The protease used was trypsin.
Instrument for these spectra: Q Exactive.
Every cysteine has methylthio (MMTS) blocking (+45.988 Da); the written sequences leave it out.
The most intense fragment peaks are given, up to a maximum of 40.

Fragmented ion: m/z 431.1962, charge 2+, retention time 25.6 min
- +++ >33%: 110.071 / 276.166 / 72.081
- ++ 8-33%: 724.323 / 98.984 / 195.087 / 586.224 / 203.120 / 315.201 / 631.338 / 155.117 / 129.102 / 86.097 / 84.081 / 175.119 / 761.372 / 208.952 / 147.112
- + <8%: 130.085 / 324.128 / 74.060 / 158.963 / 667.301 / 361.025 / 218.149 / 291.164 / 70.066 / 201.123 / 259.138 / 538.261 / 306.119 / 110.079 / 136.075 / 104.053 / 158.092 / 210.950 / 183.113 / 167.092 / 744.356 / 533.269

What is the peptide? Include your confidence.
HGEFDTR
Estimated probability: 99%
Competing matches: none in contention

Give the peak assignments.
175.119: y1, 276.166: y2, 538.261: y4, 667.301: y5, 724.323: y6, 195.087: b2, 324.128: b3, 586.224: b5, 158.092: y1-17, 259.138: y2-17, 306.119: b3-18, 167.092: a2, 74.060: imm. T, 110.071: imm. H

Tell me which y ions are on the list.
y1, y2, y4, y5 and y6.

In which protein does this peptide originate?
Elongator complex protein 1 (IKI3, Q06706), residues 344 to 350.